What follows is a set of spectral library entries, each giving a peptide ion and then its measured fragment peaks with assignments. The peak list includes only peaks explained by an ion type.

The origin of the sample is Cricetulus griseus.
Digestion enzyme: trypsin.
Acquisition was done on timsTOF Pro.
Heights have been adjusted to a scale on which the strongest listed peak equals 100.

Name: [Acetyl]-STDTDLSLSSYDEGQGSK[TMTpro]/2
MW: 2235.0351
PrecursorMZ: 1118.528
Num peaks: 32
136.076 22 immonium Y
189.087 17 int(TD-CO)
213.088 13 b_2-H2O
217.083 27 int(TD)
305.217 6 cleaved tag
346.122 13 b_3
429.164 12 b_4-H2O
433.157 19 int(TDTD)
445.196 6 int(DTDL)
447.174 33 b_4
451.321 25 y_1
538.355 17 y_2
544.187 58 b_5-H2O
562.199 98 b_5
595.373 85 y_3
657.271 13 b_6-H2O
675.282 88 b_6
723.427 19 y_4
744.304 100 b_7-H2O
762.313 65 b_7
780.452 93 y_5
857.389 95 b_8-H2O
909.503 28 y_6
944.425 22 b_9-H2O
962.436 24 b_9
1024.524 44 y_7
1187.593 7 y_8
1274.622 32 y_9
1361.643 32 y_10
1474.736 8 y_11
1561.764 16 y_12
1674.840 14 y_13
Estimated confidence: confident

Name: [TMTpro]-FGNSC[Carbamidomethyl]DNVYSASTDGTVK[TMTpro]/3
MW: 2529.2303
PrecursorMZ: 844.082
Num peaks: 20
136.076 62 immonium Y
451.320 39 y_1
550.389 17 y_2
623.344 14 b_3
651.425 10 y_3
690.454 7 y_4-H2O
692.366 5 b_4-H2O
708.456 28 y_4
710.376 16 b_4
805.479 5 y_5-H2O
823.484 23 y_5
870.412 11 b_5
924.534 10 y_6
985.441 9 b_6
1011.568 20 y_7
1082.462 14 b_7-NH3
1099.479 41 b_7
1198.550 100 b_8
1361.607 7 b_9
1448.634 10 b_10
Estimated confidence: confident

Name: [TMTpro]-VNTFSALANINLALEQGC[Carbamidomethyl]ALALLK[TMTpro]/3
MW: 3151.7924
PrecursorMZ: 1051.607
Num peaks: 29
120.082 37 immonium F
186.089 12 int(AN)
228.134 7 int(NI)
369.250 18 int(ALAL)
451.320 33 y_1
564.402 72 y_2
619.373 7 b_3
639.375 7 y_9²⁺
677.487 56 y_3
730.516 5 y_4-H2O
748.524 64 y_4
766.448 7 b_4
835.468 9 b_5-H2O
853.479 5 b_5
861.611 32 y_5
924.511 41 b_6
932.643 10 y_6
1037.597 62 b_7
1092.666 9 y_7
1108.637 66 b_8
1149.711 23 y_8
1222.699 25 b_9
1318.727 5 b_10-NH3
1432.786 15 b_11-NH3
1449.807 22 b_11
1545.865 14 b_12-NH3
1562.880 100 b_12
1616.897 15 b_13-NH3
1633.908 29 b_13
Estimated confidence: confident